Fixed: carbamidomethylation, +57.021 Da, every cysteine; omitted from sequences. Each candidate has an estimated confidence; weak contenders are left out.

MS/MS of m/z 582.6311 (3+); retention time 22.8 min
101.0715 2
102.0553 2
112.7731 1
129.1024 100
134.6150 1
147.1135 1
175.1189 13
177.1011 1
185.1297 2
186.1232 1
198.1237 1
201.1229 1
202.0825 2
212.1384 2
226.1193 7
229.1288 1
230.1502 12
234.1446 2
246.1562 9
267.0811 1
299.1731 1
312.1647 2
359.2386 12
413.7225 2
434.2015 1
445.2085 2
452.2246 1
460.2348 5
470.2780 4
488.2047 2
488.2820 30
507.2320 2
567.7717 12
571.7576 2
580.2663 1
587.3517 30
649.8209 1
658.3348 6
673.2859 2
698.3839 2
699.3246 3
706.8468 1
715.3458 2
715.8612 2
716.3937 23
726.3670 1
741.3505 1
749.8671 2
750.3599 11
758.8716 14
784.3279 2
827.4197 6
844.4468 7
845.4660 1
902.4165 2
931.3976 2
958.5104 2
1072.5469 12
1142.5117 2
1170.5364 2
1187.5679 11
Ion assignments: 175.1189 = y1, 246.1562 = y2, 359.2386 = y3, 488.2820 = y4, 587.3517 = y5, 716.3937 = y6, 844.4468 = y7, 1072.5469 = y10, 1187.5679 = y11, 658.3348 = y12^2, 758.8716 = y14^2, 230.1502 = b2, 580.2663 = b11^2, 229.1288 = y2-NH3, 470.2780 = y4-H2O, 698.3839 = y6-H2O, 827.4197 = y7-NH3, 413.7225 = y7-H2O^2, 1170.5364 = y11-NH3, 649.8209 = y12-NH3^2, 706.8468 = y13-NH3^2, 749.8671 = y14-H2O^2, 750.3599 = y14-NH3^2, 212.1384 = b2-H2O, 299.1731 = b3-H2O, 507.2320 = b10-NH3^2, 1142.5117 = b11-NH3, 571.7576 = b11-NH3^2, 185.1297 = internal IA, 202.0825 = internal SN, 101.0715 = immonium Q, 102.0553 = immonium E
Shortlist:
- TKSNKDGGNQEVEIAR, near certain
Chemical formula: C70H120N24O28; Calculated mass: 1744.8704 Da; Error: +0.6 ppm; Explained intensity: 58%; Taxon: Homo sapiens; Precursor neutral mass: 1744.871 Da; Order taken from the database: T1-K2, S3-N4, G7-N9

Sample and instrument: Origin (species): Homo sapiens. Experimental condition: run type: fraction series; material: kidney cortex biopsy, pooled; fraction: gel slice 14. Proteins were digested with trypsin. Which instrument? Q Exactive HF.